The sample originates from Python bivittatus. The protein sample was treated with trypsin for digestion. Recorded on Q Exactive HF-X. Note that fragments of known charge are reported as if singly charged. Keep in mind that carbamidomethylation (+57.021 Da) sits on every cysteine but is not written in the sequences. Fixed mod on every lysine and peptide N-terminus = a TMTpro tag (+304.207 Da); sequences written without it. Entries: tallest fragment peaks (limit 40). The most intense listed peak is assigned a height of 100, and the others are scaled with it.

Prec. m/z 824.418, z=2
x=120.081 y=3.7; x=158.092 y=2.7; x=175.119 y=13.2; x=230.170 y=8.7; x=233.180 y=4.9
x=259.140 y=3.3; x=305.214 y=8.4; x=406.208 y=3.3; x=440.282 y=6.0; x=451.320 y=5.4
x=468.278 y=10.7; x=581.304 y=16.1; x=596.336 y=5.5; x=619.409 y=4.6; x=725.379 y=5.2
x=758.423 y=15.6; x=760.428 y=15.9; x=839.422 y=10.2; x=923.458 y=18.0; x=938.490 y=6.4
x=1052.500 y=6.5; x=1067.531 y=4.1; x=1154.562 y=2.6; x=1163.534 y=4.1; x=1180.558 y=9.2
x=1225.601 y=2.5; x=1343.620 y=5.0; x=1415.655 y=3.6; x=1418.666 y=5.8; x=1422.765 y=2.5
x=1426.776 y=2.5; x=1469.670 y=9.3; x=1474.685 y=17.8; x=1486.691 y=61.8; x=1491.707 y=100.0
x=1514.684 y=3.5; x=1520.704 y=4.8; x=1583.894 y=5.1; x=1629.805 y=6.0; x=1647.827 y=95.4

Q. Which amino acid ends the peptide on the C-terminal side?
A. Arginine, symbol R.

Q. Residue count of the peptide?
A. Peptide length = 12 residues.

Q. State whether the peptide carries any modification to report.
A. None.

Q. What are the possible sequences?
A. YQEGGVESAFTR, probability 0.99

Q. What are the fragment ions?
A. 120.081 [imm F], 158.092 [y(1)-NH3+], 175.119 [y(1)+], 259.140 [y(2)-NH3+], 305.214 [intact tag], 406.208 [y(3)-NH3+], 440.282 [a(1)+], 468.278 [b(1)+], 581.304 [y(5)+], 596.336 [b(2)+], 725.379 [b(3)+], 839.422 [b(5)+], 923.458 [y(9)+], 938.490 [b(6)+], 1052.500 [y(10)+], 1067.531 [b(7)+], 1154.562 [b(8)+], 1163.534 [y(11)-NH3+], 1180.558 [y(11)+], 1225.601 [b(9)+], 1647.827 [precursor+]

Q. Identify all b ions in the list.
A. b1, b2, b3, b5, b6, b7, b8 and b9.